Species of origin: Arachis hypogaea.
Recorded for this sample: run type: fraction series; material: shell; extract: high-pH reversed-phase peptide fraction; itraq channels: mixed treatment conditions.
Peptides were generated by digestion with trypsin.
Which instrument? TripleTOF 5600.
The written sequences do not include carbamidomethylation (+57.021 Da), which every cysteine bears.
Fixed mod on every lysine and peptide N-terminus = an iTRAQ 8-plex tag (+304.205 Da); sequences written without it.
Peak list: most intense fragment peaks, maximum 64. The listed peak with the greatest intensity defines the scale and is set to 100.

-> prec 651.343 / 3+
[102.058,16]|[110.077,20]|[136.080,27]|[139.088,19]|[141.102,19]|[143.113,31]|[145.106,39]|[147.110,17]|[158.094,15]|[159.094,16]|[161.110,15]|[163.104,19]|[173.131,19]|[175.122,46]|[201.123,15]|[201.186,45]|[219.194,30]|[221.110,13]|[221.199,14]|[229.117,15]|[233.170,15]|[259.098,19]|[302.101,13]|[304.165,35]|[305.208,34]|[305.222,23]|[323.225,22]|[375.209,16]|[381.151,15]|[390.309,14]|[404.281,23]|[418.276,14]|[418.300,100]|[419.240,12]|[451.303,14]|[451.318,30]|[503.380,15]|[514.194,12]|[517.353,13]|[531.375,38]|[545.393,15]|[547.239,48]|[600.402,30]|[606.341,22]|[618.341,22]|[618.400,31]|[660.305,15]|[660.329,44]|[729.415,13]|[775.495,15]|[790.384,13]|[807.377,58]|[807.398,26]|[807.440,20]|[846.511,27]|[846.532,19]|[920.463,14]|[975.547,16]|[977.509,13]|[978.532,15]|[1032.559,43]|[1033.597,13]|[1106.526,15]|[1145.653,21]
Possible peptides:
  LLSLDEGLFLNEER (high)
Modifications: only the fixed ones
Chemical formula: C80[13C]7H142N21[15N]O28
Monoisotopic mass: 1951.0569 Da
Cleavages seen: 8 of 13
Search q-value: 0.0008
Neutral mass: 1951.007 Da
Residues the ladder does not order: S3-D5, G7-L8, N11-E12, E13-R14
Interpreted peaks:
[102.058,16] <?>|[110.077,20] <?>|[136.080,27] <?>|[139.088,19] <?>|[141.102,19] <?>|[143.113,31] <?>|[145.106,39] <?>|[147.110,17] <?>|[158.094,15] <y1-17>|[159.094,16] <?>|[161.110,15] <?>|[163.104,19] <?>|[173.131,19] <?>|[175.122,46] <?>|[201.123,15] <?>|[201.186,45] <?>|[219.194,30] <?>|[221.110,13] <?>|[221.199,14] <?>|[229.117,15] <?>|[233.170,15] <?>|[259.098,19] <?>|[302.101,13] <?>|[304.165,35] <y2>|[305.208,34] <?>|[305.222,23] <?>|[323.225,22] <?>|[375.209,16] <?>|[381.151,15] <?>|[390.309,14] <a1>|[404.281,23] <?>|[418.276,14] <?>|[418.300,100] <b1>|[419.240,12] <?>|[451.303,14] <?>|[451.318,30] <?>|[503.380,15] <a2>|[514.194,12] <?>|[517.353,13] <?>|[531.375,38] <b2>|[545.393,15] <?>|[547.239,48] <y4>|[600.402,30] <b3-18>|[606.341,22] <?>|[618.341,22] <?>|[618.400,31] <?>|[660.305,15] <?>|[660.329,44] <y5>|[729.415,13] <?>|[775.495,15] <?>|[790.384,13] <y6-17>|[807.377,58] <?>|[807.398,26] <y6>|[807.440,20] <?>|[846.511,27] <?>|[846.532,19] <b5>|[920.463,14] <?>|[975.547,16] <?>|[977.509,13] <y8>|[978.532,15] <?>|[1032.559,43] <?>|[1033.597,13] <?>|[1106.526,15] <y9>|[1145.653,21] <b8>